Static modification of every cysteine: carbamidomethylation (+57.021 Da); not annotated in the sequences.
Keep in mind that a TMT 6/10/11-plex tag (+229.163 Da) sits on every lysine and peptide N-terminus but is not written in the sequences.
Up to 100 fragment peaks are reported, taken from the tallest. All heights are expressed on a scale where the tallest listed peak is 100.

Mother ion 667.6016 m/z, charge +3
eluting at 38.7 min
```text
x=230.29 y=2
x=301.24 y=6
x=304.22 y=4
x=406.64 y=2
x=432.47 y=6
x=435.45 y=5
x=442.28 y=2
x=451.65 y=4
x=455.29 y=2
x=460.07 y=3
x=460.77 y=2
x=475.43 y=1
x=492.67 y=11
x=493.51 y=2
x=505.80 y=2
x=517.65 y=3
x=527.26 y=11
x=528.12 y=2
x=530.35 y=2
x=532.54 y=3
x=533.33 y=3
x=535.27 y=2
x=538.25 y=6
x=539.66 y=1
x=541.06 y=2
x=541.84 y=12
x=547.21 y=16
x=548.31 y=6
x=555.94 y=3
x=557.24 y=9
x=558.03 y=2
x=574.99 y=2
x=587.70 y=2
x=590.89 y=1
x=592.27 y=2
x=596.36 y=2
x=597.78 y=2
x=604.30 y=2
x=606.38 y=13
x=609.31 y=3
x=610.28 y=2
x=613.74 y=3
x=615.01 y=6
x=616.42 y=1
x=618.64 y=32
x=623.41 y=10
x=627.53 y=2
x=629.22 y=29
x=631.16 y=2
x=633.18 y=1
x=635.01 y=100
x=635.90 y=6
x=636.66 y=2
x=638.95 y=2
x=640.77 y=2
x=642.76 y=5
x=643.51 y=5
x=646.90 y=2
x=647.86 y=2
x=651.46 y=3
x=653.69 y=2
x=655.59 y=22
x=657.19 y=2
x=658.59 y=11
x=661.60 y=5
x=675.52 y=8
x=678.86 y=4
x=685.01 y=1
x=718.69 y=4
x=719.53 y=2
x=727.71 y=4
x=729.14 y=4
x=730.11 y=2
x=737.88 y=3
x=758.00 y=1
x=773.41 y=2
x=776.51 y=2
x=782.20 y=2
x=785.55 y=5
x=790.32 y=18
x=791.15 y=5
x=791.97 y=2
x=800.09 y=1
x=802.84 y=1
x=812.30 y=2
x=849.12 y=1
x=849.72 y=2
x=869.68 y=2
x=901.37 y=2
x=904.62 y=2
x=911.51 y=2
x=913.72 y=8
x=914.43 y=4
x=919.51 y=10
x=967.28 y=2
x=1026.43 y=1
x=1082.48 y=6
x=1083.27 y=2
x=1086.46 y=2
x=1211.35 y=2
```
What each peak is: 635.01 is precursor-H3PO4+++, 790.32 is y6+, 547.21 is y4+, 606.38 is b9++, 541.84 is b8++, 492.67 is b8-H3PO4++, 527.26 is b3+, 919.51 is y7+, 557.24 is b9-H3PO4++, 675.52 is y5+, 615.01 is b10-H3PO4++, 301.24 is b1+, 548.31 is y4+ 13C, 1082.48 is b8+, 791.15 is y6+ 13C, 435.45 is b7-H3PO4++, 304.22 is y2+, 678.86 is b11-H3PO4++, 737.88 is y12++, 596.36 is b4-H2O+, 528.12 is b3+ 13C
Match: APESDT[Phospho]GDEDQDQER 95%
Formula: C72[13C]4H119N21[15N]O39P; Error: -0.9 ppm; Explained intensity: 47%; Cleavages seen: 7 of 14; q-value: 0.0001; Organism: Mus musculus; Order not fixed by the main ion series: P2-E3, S4-D8, D12-Q13, E14-R15

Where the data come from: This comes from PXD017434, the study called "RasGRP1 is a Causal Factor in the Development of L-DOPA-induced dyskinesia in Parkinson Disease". The sample under study is from Mus musculus. Recorded for this sample: material: striatum; treatment: L-DOPA; extract: phosphopeptide enrichment (Fe-NTA). The digesting enzyme was trypsin. Fragment spectra were generated by CID and measured on Orbitrap Fusion. The fragment scans are low resolution (about ±0.5 m/z).